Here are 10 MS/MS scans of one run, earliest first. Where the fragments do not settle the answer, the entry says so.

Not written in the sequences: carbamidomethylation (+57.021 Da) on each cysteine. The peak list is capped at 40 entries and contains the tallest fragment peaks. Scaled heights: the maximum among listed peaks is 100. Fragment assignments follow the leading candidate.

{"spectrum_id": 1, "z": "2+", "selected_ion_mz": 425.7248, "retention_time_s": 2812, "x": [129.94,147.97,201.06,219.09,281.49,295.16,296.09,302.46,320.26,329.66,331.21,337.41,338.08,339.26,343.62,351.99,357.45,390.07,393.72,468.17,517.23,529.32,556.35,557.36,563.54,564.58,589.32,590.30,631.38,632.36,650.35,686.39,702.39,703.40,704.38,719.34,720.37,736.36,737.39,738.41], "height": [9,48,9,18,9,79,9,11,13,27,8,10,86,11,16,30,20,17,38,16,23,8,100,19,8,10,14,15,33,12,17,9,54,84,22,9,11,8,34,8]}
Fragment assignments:
y1 +E: 147.97
y2 +F: 295.16
y5 +RAQ: 650.35
y6 +S: 737.39
b2 +IS: 201.06
b5 +RAQ: 556.35
b6 +F: 703.40
y6-H2O: 719.34
y6-NH3: 720.37
b6-NH3: 686.39
b5 iso1: 557.36
b6 iso1: 704.38
y6 iso1: 738.41
Hits:
1) ISRAQFE (98%)
Modified residues: none | From protein: Iron-sulfur cluster biogenesis chaperone, mitochondrial (ssc1, P22774)

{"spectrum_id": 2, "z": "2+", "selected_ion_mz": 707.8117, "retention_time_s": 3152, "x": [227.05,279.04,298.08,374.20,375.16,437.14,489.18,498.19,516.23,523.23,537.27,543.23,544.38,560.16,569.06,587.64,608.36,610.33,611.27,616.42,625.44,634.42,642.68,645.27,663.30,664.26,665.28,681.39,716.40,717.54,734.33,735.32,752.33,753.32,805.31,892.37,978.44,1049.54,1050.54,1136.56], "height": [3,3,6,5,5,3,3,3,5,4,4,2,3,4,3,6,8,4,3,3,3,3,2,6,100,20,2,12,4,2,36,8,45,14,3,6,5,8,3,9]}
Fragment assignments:
y2 +ME: 279.04
y4 +AS: 437.14
y6 +PE: 663.30
y7 +A: 734.33
y8 +A: 805.31
y9 +S: 892.37
b5: 523.23
b6 +S: 610.33
b7 +A: 681.39
b8 +A: 752.33
b10 +PE: 978.44
b11 +A: 1049.54
b12 +S: 1136.56
y6-H2O: 645.27
y7-H2O: 716.40
y6 iso1: 664.26
y7-H2O iso1: 717.54
b8 iso1: 753.32
b11 iso1: 1050.54
Hits:
1) GSKSYSAAPEASME (99%)
Modified residues: none | From protein: Pre-mRNA-splicing factor srp2 (srp2, P78814)

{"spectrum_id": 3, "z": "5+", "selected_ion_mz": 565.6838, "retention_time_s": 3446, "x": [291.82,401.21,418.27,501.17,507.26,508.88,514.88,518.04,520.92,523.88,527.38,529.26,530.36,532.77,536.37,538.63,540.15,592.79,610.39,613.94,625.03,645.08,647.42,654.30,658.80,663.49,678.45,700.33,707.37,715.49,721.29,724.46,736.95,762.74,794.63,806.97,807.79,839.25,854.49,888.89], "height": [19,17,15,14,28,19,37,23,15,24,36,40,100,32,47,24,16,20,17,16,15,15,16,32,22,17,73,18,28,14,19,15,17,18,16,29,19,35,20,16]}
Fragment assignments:
y7: 854.49
y10^2 +AYM: 610.39
b3 +RIM: 401.21
b4 +K: 529.26
b15^2: 839.25
y4-NH3 or b13^3: 507.26
Hits:
1) RIMKAQALRDTSM(+15.99)SAYMSSRKTFE (65%)
2) RIM(+15.99)KAQALRDTSMSAYMSSRKTFE (15%)
3) RIMKAQALRDTSMSAYM(+15.99)SSRKTFE (10%)
Positional isomers that this scan does not fully resolve.
From protein: Heat shock protein 90 homolog (swo1, P41887)

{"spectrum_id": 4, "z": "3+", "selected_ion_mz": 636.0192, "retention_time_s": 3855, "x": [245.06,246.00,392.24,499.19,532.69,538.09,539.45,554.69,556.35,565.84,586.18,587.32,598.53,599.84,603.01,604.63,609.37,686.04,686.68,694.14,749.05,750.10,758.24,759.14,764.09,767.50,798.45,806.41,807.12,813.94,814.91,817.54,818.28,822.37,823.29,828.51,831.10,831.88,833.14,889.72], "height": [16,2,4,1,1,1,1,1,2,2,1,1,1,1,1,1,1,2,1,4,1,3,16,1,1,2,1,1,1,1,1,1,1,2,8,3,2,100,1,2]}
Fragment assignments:
y2 +PE: 245.06
y3 +F: 392.24
y17^2: 889.72
b14^2: 694.14
b15^2 +Q: 758.24
b16^2 +F: 831.88
Hits:
1) KAGIEKAGGKAVIYQFPE (90%)
Modified residues: none | From protein: P25 protein (obr1, P30821)

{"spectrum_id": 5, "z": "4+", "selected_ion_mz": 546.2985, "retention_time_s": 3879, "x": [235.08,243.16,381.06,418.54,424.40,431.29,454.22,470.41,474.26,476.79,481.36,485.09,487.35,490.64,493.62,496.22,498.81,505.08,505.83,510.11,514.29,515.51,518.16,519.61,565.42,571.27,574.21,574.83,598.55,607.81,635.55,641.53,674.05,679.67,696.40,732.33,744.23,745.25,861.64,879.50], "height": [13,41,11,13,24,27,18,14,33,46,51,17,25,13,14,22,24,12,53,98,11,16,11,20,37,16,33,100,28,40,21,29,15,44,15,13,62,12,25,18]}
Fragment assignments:
y6: 696.40
b4: 485.09
b4^2: 243.16
b10^2: 574.21
b13^2 +QIV: 744.23
b9-H2O^2: 515.51
Hits:
1) RRGDYLGKTVQIVPHVTNE (90%)
Modified residues: none | From protein: CTP synthase (ura7, O42644)

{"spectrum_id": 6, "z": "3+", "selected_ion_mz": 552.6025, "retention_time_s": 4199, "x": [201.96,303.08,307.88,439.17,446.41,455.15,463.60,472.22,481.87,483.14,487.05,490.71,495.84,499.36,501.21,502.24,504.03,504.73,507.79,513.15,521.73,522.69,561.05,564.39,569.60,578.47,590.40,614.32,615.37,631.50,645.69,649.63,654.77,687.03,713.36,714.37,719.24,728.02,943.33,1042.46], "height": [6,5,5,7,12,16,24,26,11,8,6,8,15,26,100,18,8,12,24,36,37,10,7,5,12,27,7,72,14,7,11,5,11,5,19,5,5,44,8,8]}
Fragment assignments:
y2 +HF: 303.08
y4 +PT: 501.21
y5 +I: 614.32
y6 +V: 713.36
y10^2: 590.40
y11^2 +Q: 654.77
y12^2 +F: 728.02
b2 +SN: 201.96
b8: 943.33
b8^2: 472.22
b10^2 +VI: 578.47
y4-H2O: 483.14
y9^2 or b9^2: 521.73
b10-H2O^2 or b10-NH3^2: 569.60
y4 iso1: 502.24
y5 iso1: 615.37
y6 iso1: 714.37
Hits:
1) SNFQHSNQVIPTHF (99%)
Modified residues: none | From protein: Meiotically up-regulated gene 35 protein (mug35, O94435)

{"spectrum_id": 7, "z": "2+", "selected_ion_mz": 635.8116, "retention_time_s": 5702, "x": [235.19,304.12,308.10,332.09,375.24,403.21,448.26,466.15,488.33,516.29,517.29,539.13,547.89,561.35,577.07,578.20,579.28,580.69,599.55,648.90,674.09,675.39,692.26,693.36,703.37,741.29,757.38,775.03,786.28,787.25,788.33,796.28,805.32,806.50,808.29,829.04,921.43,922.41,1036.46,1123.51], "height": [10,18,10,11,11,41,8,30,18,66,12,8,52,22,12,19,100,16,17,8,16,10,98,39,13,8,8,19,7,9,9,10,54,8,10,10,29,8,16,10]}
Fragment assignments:
y2 +SE: 235.19
y5 +DID: 578.20
y6 +N: 692.26
y7 +I: 805.32
b5: 466.15
b6 +I: 579.28
b8 +ND: 808.29
b9 +I: 921.43
b10 +D: 1036.46
b11 +S: 1123.51
y3-H2O: 332.09
y7-H2O: 787.25
y7-NH3: 788.33
b5-H2O: 448.26
b6-H2O: 561.35
b7-H2O: 675.39
y7 iso1: 806.50
b9 iso1: 922.41
Hits:
1) SAPPIINDIDSE (99%)
Modified residues: none | From protein: Actin cytoskeleton-regulatory complex protein pan1 (pan1, Q10172)

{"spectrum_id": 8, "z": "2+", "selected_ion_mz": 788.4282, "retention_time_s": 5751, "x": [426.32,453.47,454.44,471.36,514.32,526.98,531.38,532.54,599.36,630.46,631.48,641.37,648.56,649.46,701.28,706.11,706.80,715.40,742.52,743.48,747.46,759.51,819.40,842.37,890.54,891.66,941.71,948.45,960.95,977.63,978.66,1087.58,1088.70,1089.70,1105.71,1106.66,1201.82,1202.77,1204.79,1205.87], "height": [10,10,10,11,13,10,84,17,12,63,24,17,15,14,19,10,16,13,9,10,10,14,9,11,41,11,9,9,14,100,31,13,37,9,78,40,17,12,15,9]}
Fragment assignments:
y5: 531.38
y6 +V: 630.46
y8 +LF: 890.54
y9 +S: 977.63
y10 +Q: 1105.71
y11 +V: 1204.79
b5: 471.36
b6 +Q: 599.36
b11: 1201.82
y5-NH3: 514.32
y7-H2O: 759.51
y10-NH3: 1088.70
y5 iso1: 532.54
y6 iso1: 631.48
y8 iso1: 891.66
y9 iso1: 978.66
y10-NH3 iso1: 1089.70
y10 iso1: 1106.66
b11 iso1: 1202.77
y11 iso1: 1205.87
Hits:
1) LGNSVQSLFVRGGLE (99%)
Modified residues: none | From protein: Homoaconitase, mitochondrial (lys2, Q9UT74)

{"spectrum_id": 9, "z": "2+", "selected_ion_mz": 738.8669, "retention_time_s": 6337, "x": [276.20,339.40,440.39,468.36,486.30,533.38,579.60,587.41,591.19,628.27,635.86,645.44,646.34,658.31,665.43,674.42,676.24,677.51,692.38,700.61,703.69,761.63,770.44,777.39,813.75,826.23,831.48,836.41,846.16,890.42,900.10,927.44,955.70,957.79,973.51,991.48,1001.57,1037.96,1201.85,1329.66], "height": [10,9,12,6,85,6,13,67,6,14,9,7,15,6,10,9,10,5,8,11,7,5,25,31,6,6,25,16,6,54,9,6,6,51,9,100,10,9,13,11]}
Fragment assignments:
y2 +KE: 276.20
y4 +PL: 486.30
y5 +T: 587.41
y6 +L: 700.61
y7 +M: 831.48
y12^2: 674.42
b5: 533.38
b6 +I: 646.34
b7 +M: 777.39
b8 +L: 890.42
b9 +T: 991.48
b12 +PLK: 1329.66
y4-H2O: 468.36
y8-NH3: 927.44
b6-H2O: 628.27
b9-H2O: 973.51
b12^2 or y12-H2O^2: 665.43
Hits:
1) (+42.01)-SSNDSIMLTPLKE (99%)
Modified residues: acetylation on the N-terminus | From protein: Probable serine hydroxymethyltransferase, cytosolic (SPAC24C9.12c, O13972)

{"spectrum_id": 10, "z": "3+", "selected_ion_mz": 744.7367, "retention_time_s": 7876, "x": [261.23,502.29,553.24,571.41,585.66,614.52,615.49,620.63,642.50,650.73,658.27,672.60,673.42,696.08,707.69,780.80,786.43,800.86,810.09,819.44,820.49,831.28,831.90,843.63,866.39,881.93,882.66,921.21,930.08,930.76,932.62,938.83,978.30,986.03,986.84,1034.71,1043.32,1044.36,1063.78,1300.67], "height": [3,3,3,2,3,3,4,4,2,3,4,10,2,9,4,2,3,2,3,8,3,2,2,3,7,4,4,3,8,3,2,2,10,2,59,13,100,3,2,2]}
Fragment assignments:
y2 +LE: 261.23
y4 +KL: 502.29
y5 +L: 615.49
y6 +G: 672.60
y7 +F: 819.44
y8 +L: 932.62
y9 +M: 1063.78
y17^2: 881.93
y18^2 +I: 938.83
b5: 571.41
b6 +S: 658.27
b7 +Q: 786.43
b8 +G: 843.63
b13: 1300.67
b19^2: 986.84
b20^2 +L: 1043.32
b5-H2O: 553.24
y6 iso1: 673.42
y7 iso1: 820.49
Hits:
1) ENLITSQGPGTAMLFGLKLLE (99%)
Modified residues: none | From protein: Glutathione-independent glyoxalase DJ-1 (hsp3106, Q10356)

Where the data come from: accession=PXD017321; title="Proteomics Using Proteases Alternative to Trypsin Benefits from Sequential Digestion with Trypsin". This sample is of Schizosaccharomyces pombe OY26 origin. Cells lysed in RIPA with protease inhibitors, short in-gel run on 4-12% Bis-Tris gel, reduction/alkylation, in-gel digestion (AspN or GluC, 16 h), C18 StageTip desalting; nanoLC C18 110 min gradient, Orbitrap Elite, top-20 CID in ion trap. Experimental condition: strain: oy26; material: whole cell lysate; extract: in-gel digest with GluC. The proteins were cleaved with Glu-C. Instrument and fragmentation method: LTQ Orbitrap Elite, CID. Expect fragment mass errors of up to 0.5 m/z.